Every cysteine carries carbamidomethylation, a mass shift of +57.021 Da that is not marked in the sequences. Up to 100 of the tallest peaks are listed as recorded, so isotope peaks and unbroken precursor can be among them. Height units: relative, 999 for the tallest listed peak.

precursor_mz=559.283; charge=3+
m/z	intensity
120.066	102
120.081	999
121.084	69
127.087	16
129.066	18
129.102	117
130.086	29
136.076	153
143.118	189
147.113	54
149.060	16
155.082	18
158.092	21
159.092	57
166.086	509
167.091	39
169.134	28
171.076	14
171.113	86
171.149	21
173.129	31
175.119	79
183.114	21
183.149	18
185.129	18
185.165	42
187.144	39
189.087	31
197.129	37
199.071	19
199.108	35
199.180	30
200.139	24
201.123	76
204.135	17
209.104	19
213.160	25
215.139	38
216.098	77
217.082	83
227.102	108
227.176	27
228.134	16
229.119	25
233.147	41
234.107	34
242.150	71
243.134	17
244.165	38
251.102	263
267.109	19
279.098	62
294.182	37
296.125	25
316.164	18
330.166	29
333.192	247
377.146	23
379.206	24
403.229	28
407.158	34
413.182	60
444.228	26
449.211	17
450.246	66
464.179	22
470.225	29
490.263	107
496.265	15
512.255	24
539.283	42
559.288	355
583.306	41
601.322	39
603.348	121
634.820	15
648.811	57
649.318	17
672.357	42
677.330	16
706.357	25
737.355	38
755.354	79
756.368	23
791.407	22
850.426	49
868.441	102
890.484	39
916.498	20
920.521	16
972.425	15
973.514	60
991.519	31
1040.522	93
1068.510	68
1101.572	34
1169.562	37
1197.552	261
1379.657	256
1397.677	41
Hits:
1. DYQGPLKEHEVTIF, high, 99%
Mods: none; Molecular formula: C77H114N18O24; Calculated mass: 1674.8253 Da; Matched intensity: 48%; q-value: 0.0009; Taxon: Mus musculus; Observed mass: 1674.827 Da; Cleavage: one end was not made by the enzyme
Peak annotations: {"120.081": "imm. F", "121.084": "imm. F M+1", "127.087": "GP-CO internal", "136.076": "imm. Y", "155.082": "GP internal", "166.086": "y1", "167.091": "y1 M+1", "173.129": "VT-CO internal", "183.114": "VT-H2O internal", "187.144": "TI-CO internal", "197.129": "TI-H2O internal", "201.123": "VT internal", "215.139": "TI internal", "229.119": "EV internal", "251.102": "a2", "267.109": "EH internal", "279.098": "b2", "330.166": "EVT internal", "407.158": "b3", "464.179": "b4", "648.811": "b11++", "649.318": "b11++ M+1", "1040.522": "a9", "1068.510": "b9", "1169.562": "a10", "1197.552": "b10", "1379.657": "b12-H2O", "1397.677": "b12"}

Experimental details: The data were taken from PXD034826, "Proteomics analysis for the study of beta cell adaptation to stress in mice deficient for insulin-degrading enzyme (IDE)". organism=Mus musculus. Conditions of this sample: strain: NOD; material: pancreatic islets. Proteins were subjected to digestion with trypsin. Spectra from timsTOF. Processing: isotope clusters collapsed and converted to charge 1; other peaks left as measured.